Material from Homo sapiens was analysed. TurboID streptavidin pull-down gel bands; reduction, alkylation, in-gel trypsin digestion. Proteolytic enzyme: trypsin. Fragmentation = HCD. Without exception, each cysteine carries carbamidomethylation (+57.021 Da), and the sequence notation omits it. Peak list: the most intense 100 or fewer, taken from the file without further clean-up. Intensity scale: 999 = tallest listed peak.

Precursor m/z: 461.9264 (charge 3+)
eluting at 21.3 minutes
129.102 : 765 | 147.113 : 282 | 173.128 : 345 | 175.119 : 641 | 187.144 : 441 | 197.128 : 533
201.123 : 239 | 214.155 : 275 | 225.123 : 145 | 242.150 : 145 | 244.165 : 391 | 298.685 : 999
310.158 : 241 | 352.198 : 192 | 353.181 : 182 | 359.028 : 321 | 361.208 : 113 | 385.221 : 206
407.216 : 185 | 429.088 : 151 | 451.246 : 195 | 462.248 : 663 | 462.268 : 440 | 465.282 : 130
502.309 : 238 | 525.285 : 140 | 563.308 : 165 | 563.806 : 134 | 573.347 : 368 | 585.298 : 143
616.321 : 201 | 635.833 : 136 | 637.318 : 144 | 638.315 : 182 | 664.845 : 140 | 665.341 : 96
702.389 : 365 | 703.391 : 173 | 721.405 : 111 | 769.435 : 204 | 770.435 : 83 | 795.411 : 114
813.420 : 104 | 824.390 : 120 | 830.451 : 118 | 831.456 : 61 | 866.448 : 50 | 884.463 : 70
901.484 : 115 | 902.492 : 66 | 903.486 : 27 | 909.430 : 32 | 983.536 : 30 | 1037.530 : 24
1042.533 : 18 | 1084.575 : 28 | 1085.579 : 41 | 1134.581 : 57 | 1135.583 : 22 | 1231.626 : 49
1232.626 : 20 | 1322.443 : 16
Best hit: LSVTVDPKYHPK
Confidence: 99%
Other contenders: none found
Mods: none
Chemical formula: C64H102N16O18
Precursor error: +1.1 ppm
Bond coverage: 7 of 11
Protein: Vigilin (HDLBP, Q00341)
Order not shown by the fragments: L1-S2, P7-H10
Assignments: 129.102 y1-H2O; 147.113 y1; 173.128 a2; 201.123 b2; 244.165 y2; 385.221 y6²⁺; 769.435 y6; 770.435 y6 M+1; 866.448 y7-H2O; 884.463 y7; 983.536 y8; 1084.575 y9
Looks chimeric with: QLQLAQEAAQKR (3+), giving 175.119 y1; 242.150 b2; 502.309 y4; 573.347 y5; 702.389 y6; 830.451 y7; 901.484 y8